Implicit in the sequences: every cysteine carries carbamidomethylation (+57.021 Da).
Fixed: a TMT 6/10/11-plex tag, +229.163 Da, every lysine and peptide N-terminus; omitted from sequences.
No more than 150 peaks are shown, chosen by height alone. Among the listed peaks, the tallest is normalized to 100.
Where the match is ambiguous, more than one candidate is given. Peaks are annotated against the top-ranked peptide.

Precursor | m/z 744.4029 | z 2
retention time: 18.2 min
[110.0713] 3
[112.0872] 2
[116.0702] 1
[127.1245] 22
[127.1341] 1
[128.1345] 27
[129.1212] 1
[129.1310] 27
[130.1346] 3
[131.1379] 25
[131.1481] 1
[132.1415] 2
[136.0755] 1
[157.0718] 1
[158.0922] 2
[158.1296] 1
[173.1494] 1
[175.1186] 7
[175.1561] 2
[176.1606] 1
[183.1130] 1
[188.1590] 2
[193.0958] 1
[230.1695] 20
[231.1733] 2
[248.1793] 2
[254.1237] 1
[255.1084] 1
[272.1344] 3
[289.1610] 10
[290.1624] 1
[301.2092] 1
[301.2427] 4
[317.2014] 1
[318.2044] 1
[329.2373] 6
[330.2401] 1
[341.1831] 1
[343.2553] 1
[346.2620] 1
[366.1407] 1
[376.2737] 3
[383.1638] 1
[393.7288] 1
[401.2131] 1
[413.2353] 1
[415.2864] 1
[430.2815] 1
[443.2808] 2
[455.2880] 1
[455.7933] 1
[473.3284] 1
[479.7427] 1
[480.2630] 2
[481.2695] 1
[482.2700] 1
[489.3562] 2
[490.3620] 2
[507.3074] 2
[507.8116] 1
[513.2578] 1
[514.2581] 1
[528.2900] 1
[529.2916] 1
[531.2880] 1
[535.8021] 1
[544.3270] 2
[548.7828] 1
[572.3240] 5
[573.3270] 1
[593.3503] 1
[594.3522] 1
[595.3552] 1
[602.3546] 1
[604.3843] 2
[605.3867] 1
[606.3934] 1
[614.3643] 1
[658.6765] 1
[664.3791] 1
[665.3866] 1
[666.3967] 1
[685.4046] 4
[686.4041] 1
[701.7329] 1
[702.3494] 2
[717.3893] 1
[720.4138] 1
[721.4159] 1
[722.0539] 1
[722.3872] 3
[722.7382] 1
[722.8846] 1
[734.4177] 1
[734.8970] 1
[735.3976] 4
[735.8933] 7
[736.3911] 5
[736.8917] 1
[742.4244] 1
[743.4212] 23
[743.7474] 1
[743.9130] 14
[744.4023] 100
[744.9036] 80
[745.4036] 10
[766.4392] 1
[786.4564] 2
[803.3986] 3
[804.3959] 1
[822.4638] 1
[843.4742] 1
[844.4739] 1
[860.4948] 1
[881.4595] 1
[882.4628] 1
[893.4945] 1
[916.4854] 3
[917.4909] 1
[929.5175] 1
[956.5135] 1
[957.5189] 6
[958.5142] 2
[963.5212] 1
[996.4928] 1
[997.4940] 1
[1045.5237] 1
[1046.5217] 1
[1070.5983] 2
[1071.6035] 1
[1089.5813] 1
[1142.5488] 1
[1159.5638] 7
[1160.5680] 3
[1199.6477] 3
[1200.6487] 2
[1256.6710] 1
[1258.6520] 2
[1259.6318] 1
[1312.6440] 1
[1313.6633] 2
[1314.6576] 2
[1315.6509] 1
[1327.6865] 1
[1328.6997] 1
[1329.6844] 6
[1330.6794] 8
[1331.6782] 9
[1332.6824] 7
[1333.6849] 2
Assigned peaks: 175.1186 y1, 289.1610 y2, 531.2880 y4, 702.3494 y6, 803.3986 y7, 916.4854 y8, 1045.5237 y9, 1159.5638 y10, 329.2373 b1, 443.2808 b2, 572.3240 b3, 685.4046 b4, 786.4564 b5, 843.4742 b6, 957.5189 b7, 1070.5983 b8, 1199.6477 b9, 158.0922 y1-NH3, 272.1344 y2-NH3, 1142.5488 y10-NH3, 301.2427 a1, 415.2864 a2, 544.3270 a3, 929.5175 a7, 735.3976 parent-H2O^2, 735.8933 parent-NH3^2, 744.4023 parent^2, 112.0872 immonium R-NH3, 230.1695 tag ion, 127.1245 reporter, 127.1341 reporter, 128.1345 reporter, 129.1310 reporter, 130.1346 reporter, 131.1379 reporter, 131.1481 reporter, 132.1415 reporter 13C, 231.1733 tag ion 13C, 290.1624 y2 13C, 330.2401 b1 13C, 573.3270 b3 13C, 686.4041 b4 13C, 736.3911 parent-NH3^2 13C, 736.8917 parent-NH3^2 13C2, 744.9036 parent^2 13C, 745.4036 parent^2 13C2, 804.3959 y7 13C, 844.4739 b6 13C, 917.4909 y8 13C, 958.5142 b7 13C, 1046.5217 y9 13C, 1071.6035 b8 13C, 1160.5680 y10 13C, 1200.6487 b9 13C
Peptide call: VNELTGNLENR
Probability correct: 0.99
PTMs: only the fixed ones
Calculated monoisotopic mass: 1486.7943 Da
Precursor mass error: -2.0 ppm
Explained intensity: 74%
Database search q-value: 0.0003
Precursor neutral mass: 1486.791 Da
Residues whose order the peaks leave open: none

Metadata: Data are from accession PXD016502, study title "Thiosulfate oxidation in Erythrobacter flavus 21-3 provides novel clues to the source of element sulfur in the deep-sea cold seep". Sample species: Qipengyuania flava. The proteins had been digested by trypsin. Precursors were fragmented using HCD; instrument: Q Exactive Plus.